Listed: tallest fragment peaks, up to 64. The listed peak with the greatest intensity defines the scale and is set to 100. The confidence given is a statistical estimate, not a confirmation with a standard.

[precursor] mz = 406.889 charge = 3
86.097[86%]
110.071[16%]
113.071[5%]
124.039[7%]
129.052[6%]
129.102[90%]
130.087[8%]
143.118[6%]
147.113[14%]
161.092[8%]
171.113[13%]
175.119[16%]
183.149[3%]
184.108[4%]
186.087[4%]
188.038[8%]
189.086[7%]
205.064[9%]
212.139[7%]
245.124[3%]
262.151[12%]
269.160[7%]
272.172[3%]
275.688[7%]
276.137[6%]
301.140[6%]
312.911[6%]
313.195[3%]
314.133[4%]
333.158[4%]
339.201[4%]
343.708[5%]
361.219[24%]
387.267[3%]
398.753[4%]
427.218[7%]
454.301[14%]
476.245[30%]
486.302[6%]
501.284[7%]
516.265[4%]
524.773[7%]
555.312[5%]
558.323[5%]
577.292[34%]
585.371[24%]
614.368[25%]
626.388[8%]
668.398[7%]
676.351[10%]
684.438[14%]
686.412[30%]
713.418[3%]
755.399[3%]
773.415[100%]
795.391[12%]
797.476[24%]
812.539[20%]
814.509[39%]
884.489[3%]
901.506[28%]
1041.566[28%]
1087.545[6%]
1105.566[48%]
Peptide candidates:
#1 LGM[+15.9949]KPVTDVSR [99%]
Cleavages seen: 9 of 10
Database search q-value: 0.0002
Neutral mass: 1217.645 Da
Order taken from the database: P5-V6
Ions assigned: immonium L/I at 86.10, a2 at 143.12, b2 at 171.11, y1 at 175.12, internal GM[+15.9949] at 205.06, y2-17 at 245.12, y2 at 262.15, internal M[+15.9949]K at 276.14, internal GM[+15.9949]K at 333.16, y3 at 361.22, y4 at 476.25, y9-17^2 at 516.27, y9^2 at 524.77, y5 at 577.29, y7-18 at 755.40, y7 at 773.42, y8-17 at 884.49, y8 at 901.51, y10-64 at 1041.57, y10-18 at 1087.55, y10 at 1105.57

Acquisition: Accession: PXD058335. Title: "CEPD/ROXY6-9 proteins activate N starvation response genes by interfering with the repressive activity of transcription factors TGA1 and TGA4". Derived from Arabidopsis thaliana. Conditions of this sample: strain: Col-0; material: root; treatment: biotin 150 µM, 1 h; extract: streptavidin pull-down of biotinylated proteins. Proteolysis: trypsin. The data come from Q Exactive HF. The software merged each recognised isotope cluster into one peak at charge 1.